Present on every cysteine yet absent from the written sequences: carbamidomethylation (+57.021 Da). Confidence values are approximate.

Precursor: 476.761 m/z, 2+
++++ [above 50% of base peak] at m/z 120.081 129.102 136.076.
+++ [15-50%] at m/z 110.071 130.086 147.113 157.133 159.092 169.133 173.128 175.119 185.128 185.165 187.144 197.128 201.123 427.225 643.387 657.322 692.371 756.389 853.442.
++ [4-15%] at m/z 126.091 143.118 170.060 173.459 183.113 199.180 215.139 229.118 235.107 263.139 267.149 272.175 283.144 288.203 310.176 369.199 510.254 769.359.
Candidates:
  VPVFSFEK (almost certain)
Elemental formula: C47H69N9O12 | Monoisotopic mass: 951.5066 Da | Intensity explained: 44% | Cleavages seen: 5 of 7 | Observed mass: 951.507 Da | Residues the ladder does not order: S5-E7
Peak assignments: 120.081 = F immonium | 129.102 = y1-18 | 130.086 = y1-17 | 147.113 = y1 | 169.133 = a2 | 197.128 = b2 | 427.225 = y7^2 | 510.254 = y4 | 657.322 = y5 | 756.389 = y6 | 853.442 = y7

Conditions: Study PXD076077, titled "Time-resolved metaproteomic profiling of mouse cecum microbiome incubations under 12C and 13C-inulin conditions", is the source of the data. Protein digestion was performed with trypsin. Spectra were recorded on Orbitrap Fusion using HCD fragmentation.